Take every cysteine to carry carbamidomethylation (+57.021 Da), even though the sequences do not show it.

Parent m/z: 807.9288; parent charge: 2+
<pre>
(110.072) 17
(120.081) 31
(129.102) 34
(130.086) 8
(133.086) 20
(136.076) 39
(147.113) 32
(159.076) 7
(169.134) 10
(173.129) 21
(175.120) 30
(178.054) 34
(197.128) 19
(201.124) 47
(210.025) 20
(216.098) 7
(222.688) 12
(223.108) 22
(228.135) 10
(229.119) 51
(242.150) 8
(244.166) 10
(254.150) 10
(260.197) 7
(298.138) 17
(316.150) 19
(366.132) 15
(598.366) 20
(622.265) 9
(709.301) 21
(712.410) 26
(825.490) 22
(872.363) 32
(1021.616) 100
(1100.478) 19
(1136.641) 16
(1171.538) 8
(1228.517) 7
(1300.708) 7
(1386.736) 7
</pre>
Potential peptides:
1. VESYDPVLNPVLNR (99%)
Modified residues: none
Molecular formula: C72H115N19O23
Theoretical neutral mass: 1613.8413 Da
Precursor mass error: +1.1 ppm
Intensity explained: 53%
Protein match: Cytoplasmic dynein 1 heavy chain 1 (DYNC1H1, Q14204)
Location: 3638-3651
Measured neutral mass: 1613.843 Da
Stretches of unproven order: V1-E2, P6-V7, P10-N13
What each peak is:
136.08,imm(Y)
169.13,internal PV-CO
175.12,y1
197.13,internal PV
201.12,a2
228.14,internal LN
229.12,b2
298.14,b3-H2O
316.15,b3
366.13,internal SYD
598.37,y5
712.41,y6
825.49,y7
1021.62,y9
1136.64,y10
1386.74,y12

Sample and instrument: Sample organism: Homo sapiens. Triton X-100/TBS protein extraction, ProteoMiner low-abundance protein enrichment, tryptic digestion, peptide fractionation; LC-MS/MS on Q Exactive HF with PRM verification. Recorded for this sample: material: colon tissue; method: LC-MS/MS, Q Exactive HF. Precursors were fragmented using HCD.